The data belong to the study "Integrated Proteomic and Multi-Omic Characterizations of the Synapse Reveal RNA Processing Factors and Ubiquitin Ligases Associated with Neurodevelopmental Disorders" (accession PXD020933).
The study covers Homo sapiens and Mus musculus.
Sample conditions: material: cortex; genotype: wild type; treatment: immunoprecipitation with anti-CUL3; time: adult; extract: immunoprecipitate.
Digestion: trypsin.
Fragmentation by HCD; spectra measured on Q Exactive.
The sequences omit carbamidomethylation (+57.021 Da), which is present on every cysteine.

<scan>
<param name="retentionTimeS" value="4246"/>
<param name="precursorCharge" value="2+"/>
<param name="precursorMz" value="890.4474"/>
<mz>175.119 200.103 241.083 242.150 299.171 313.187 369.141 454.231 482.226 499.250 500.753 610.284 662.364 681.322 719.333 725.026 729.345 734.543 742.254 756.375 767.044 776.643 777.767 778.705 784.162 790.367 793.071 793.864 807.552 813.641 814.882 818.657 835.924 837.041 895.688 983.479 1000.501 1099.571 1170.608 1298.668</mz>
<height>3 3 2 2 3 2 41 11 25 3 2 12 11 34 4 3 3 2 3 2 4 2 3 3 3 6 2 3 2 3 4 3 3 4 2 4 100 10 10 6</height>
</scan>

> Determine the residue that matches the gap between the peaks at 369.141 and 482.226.
Spacing 113.085 -> leucine or isoleucine (L/I), residue mass 113.084.

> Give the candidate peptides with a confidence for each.
[Gln->pyro-Glu]-QEQIQAVPIANCQAAR - 99%

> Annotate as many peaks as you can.
y1 175.119, y6 719.333, y7 790.367, y9 1000.501, y9^2 500.753, y10 1099.571, y11 1170.608, y12 1298.668, b2 241.083, b3 369.141, b4 482.226, b5 610.284, b6 681.322, y9-NH3 983.479, a4 454.231, int. QA 200.103, int. QI 242.150, int. QAV 299.171, int. IQA 313.187, int. EQIQ 499.250

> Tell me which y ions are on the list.
y1, y6, y7, y9, y10, y11 and y12.

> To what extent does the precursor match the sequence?
Calculated m/z: 890.4440; error: +3.9 ppm.